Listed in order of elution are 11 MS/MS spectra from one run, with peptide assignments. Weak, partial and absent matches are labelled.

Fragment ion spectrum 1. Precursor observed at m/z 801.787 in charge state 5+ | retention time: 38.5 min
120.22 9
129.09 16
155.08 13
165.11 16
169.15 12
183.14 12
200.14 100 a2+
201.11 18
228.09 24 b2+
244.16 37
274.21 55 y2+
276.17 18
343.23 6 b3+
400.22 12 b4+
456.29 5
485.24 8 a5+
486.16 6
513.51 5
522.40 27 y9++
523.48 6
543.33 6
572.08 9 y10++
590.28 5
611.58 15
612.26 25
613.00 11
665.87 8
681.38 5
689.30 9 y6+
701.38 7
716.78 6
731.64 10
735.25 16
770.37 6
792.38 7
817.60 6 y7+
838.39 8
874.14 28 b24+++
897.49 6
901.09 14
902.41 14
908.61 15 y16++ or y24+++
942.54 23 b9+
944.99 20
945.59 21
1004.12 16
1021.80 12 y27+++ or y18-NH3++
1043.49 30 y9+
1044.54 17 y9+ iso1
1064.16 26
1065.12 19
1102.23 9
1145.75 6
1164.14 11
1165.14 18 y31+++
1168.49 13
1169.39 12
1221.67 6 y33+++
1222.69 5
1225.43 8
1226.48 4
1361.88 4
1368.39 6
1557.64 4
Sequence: NIDGIGDQEVIKPEN(+0.98)GEHQDSTLKEDVPEQGKDDVR (confidence 60%); else NIDGIGDQEVIKPENGEHQDSTLKEDVPEQGKDDVR picked at isotope +1 (confidence 20%); else NIDGIGDQEVIKPENGEHQ(+0.98)DSTLKEDVPEQGKDDVR (confidence 5%)
Protein's organism: Homo sapiens

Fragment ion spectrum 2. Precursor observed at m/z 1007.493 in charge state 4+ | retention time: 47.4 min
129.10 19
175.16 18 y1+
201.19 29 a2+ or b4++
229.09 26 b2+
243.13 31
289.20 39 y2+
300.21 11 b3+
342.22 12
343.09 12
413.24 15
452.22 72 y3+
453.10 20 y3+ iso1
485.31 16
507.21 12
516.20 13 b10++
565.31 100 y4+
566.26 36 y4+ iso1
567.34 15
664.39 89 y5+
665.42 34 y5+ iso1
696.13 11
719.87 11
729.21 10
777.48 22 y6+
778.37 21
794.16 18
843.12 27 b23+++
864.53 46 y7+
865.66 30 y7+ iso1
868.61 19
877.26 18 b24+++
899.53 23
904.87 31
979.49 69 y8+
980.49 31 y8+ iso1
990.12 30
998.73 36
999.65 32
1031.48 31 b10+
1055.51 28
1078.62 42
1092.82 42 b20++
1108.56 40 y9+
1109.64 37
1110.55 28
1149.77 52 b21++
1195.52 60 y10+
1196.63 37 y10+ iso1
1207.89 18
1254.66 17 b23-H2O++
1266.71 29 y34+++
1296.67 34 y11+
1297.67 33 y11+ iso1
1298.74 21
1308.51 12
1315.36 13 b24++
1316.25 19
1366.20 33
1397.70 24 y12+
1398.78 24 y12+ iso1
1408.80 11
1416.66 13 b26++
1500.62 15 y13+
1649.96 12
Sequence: VEATKNETSAPFKERPTPSLNNNCTTSEDSLVLYNR picked at isotope +1 (confidence 35%); else VEATKNETSAPFKERPTPSLNNN[+0.9840]CTTSEDSLVLYNR (confidence 15%); else VEATKNETSAPFKERPTPSLNN[+0.9840]NCTTSEDSLVLYNR (confidence 10%); else VEATKNETSAPFKER[+0.9840]PTPSLNNNCTTSEDSLVLYNR (confidence 10%)

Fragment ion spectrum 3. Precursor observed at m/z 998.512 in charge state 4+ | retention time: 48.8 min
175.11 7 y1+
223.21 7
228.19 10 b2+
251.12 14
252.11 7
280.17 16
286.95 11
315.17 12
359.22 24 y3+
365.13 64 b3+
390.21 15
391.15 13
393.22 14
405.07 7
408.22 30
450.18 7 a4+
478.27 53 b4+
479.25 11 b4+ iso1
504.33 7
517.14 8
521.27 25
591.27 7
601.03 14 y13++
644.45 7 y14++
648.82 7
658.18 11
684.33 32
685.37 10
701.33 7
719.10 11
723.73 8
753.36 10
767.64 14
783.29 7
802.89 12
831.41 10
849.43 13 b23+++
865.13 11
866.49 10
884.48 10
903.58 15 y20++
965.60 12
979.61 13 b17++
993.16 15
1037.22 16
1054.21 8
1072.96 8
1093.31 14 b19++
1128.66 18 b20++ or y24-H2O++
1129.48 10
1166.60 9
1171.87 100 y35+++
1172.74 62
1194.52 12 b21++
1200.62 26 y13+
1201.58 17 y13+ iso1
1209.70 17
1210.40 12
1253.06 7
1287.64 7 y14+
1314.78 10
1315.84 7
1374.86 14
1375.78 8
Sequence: INHLPAETRQEIQEGQINIAMASASSPASSGGSGKLPSR picked at isotope +1 (confidence 80%); else INHLPAETRQEIQEGQIN(+0.98)IAMASASSPASSGGSGKLPSR (confidence 5%)
The 1 Da shift has two readings: isotope or deamidation.
Protein's organism: Homo sapiens

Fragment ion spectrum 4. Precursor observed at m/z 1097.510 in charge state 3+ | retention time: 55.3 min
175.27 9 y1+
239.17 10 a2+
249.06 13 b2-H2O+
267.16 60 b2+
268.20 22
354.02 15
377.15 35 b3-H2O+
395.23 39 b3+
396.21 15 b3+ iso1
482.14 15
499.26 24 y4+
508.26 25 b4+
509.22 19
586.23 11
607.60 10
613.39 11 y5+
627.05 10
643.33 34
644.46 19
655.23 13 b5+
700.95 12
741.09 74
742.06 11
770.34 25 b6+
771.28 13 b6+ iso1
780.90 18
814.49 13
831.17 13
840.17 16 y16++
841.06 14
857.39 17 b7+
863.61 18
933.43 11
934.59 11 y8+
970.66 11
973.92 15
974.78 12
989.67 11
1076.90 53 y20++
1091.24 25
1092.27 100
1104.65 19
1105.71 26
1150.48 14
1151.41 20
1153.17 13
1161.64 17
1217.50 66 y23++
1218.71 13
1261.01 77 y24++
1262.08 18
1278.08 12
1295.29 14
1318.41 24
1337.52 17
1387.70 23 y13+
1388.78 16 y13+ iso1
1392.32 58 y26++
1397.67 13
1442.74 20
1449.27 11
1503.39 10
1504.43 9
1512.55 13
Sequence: HEQIFDSPQGPNFN(+0.98)GPHGPGNQSFSNPLNR (confidence 65%); else HEQIFDSPQGPN(+0.98)FNGPHGPGNQSFSNPLNR (confidence 10%); else HEQIFDSPQGPNFNGPHGPGNQSFSNPLNR picked at isotope +1 (confidence 10%)
Protein's organism: Homo sapiens

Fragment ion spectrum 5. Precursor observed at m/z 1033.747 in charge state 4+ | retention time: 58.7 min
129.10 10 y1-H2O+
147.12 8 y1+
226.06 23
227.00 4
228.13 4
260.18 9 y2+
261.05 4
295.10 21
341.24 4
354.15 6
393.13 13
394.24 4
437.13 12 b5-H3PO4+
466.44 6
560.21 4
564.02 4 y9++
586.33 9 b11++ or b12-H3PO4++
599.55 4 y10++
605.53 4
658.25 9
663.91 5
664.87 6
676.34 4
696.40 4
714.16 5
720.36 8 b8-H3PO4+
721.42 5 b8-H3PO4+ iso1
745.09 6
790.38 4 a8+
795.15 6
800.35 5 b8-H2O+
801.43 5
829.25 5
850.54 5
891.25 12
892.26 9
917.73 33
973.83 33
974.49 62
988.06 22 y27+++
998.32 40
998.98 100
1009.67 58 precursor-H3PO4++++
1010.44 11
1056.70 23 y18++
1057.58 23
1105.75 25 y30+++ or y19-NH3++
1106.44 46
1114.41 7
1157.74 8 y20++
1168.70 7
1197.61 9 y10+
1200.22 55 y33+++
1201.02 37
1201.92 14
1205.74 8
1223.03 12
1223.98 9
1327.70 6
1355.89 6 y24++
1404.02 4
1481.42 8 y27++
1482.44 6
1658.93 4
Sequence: AAPQS(+79.97)PSVPKKPGPPVLSSDPNMLSNEEAGHHFEQMLK (confidence 75%); else AAPQSPS(+79.97)VPKKPGPPVLSSDPNMLSNEEAGHHFEQMLK (confidence 10%)
The fragments leave the site open.

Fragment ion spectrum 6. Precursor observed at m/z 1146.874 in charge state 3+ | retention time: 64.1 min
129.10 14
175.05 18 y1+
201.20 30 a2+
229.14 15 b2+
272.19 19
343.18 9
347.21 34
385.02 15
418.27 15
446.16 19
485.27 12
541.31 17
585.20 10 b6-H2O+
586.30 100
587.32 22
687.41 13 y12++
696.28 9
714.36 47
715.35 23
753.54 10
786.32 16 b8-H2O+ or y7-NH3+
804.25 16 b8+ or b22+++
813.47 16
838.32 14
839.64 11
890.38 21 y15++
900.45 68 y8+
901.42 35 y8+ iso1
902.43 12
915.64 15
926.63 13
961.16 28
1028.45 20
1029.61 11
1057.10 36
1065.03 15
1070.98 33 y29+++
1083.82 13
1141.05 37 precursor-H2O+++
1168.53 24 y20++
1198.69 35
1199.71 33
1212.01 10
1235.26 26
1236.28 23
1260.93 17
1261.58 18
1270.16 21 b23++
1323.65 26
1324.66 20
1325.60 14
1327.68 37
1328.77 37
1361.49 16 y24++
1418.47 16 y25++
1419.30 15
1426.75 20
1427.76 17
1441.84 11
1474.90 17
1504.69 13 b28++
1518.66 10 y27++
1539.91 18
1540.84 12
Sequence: DISSSLNSLADSNAREFEEESKQ(+0.98)PGVSEQQR (confidence 55%); else DISSSLNSLADSNAREFEEESKQPGVSEQQR picked at isotope +1 (confidence 15%); else DISSSLNSLADSN(+0.98)AREFEEESKQPGVSEQQR (confidence 10%); else DISSSLNSLADSNAREFEEESKQPGVSEQQ(+0.98)R (confidence 5%)
Protein's organism: Homo sapiens

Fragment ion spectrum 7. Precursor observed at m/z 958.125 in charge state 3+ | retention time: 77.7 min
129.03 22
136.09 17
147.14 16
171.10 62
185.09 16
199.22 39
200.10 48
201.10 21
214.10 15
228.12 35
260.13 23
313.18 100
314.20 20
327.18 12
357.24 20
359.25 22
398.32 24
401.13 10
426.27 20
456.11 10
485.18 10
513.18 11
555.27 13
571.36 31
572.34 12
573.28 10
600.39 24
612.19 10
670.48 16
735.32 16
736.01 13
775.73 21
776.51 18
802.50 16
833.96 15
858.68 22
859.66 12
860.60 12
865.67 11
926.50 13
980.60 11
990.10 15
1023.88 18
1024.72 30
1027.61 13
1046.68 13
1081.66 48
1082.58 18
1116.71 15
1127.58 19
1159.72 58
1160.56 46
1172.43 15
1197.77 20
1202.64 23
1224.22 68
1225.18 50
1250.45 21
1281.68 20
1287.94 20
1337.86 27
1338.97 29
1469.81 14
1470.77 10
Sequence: none found

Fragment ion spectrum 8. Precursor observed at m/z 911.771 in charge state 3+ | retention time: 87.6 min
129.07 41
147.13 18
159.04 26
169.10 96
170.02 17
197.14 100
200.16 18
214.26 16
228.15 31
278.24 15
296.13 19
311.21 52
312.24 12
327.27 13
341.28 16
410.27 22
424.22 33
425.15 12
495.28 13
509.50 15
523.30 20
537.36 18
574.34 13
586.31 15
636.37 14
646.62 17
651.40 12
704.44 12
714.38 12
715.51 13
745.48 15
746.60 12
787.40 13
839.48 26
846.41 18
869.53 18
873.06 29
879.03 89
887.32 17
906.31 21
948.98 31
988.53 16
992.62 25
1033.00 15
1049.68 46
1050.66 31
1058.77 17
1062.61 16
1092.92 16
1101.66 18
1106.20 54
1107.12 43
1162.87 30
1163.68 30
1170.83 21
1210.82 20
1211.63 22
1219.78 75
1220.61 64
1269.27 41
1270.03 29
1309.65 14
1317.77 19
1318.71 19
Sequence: unassigned

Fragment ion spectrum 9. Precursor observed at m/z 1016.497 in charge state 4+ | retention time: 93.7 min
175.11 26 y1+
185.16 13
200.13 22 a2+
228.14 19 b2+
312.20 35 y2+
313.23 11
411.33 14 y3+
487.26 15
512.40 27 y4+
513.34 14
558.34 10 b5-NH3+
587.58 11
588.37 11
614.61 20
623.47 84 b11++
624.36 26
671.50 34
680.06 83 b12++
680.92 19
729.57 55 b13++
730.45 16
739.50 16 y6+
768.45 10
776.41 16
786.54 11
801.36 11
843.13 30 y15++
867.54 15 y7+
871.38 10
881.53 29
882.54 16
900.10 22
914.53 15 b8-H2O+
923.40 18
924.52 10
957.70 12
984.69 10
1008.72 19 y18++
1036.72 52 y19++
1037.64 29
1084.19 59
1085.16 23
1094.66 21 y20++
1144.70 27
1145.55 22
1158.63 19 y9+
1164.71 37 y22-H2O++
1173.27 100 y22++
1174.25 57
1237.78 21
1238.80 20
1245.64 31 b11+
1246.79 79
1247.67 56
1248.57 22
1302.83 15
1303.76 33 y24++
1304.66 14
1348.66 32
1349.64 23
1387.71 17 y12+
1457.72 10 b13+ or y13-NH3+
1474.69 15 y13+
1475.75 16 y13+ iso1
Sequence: QVFAENKDEIALVLFGTDGTDN(+0.98)PLSGGDQYQNITVHR (confidence 75%)

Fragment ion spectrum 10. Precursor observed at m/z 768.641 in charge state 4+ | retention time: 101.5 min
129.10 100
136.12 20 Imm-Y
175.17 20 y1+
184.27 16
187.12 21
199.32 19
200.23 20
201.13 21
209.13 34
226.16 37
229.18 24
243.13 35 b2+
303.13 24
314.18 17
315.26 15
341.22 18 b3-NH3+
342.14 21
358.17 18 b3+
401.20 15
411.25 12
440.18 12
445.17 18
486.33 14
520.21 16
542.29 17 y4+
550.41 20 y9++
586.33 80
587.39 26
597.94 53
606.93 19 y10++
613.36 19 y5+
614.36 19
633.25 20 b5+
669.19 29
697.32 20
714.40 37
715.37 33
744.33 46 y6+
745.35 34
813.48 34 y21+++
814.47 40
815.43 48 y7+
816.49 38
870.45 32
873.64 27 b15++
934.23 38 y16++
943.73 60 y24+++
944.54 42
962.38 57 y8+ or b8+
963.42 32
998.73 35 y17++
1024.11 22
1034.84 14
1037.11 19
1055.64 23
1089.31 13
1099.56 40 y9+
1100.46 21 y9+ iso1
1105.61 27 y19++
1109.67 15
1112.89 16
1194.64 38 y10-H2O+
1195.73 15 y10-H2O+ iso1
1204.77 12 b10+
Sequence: NKDFQEVTLEKEGQVLLHFAMAYGFR picked at isotope +1 (confidence 70%); else NKDFQEVTLEKEGQ(+0.98)VLLHFAMAYGFR (confidence 15%)
The 1 Da shift has two readings: isotope or deamidation.
Protein's organism: Homo sapiens

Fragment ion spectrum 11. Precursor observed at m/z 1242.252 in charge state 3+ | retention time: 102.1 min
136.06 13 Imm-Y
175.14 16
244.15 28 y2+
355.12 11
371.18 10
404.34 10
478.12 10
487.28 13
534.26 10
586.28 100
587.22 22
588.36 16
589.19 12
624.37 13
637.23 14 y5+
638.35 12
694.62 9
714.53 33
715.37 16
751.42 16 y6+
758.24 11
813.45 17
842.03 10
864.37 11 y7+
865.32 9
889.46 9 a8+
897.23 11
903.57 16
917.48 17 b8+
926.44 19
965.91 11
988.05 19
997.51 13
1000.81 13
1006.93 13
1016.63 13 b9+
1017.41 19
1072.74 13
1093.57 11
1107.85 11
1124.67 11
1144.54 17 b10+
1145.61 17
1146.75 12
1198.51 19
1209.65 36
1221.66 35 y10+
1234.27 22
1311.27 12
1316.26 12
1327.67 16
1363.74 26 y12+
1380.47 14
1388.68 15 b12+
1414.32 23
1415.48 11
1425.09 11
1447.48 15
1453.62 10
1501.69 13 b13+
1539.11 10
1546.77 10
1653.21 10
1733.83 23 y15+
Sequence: LSSFSHEEVQMILCGNQSPSWAAEDIINYTEPK picked at isotope +1 (confidence 90%)
Protein's organism: Homo sapiens

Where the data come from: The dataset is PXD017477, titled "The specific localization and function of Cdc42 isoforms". In terms of species, the sample is from Homo sapiens. The study asks whether the two splice isoforms of CDC42, the ubiquitous (CDC42u) and the brain isoform (CDC42b), bind different partners. GFP-tagged constitutively active forms of each isoform, and a GFP-only control, were expressed in HEK cells and pulled down with GFP-Trap beads. Co-precipitated proteins were identified by LC-MS/MS with 4 replicates per condition. The sample: strain: HEK; material: cell lysate; extract: GFP-Trap immunoprecipitation, on-bead trypsin/LysC digest; time: 2 days after transfection. The protein sample was treated with trypsin for digestion. Spectra were acquired by HCD fragmentation; the instrument was Orbitrap Fusion. Low-resolution MS/MS; allow 0.5 m/z on fragment masses.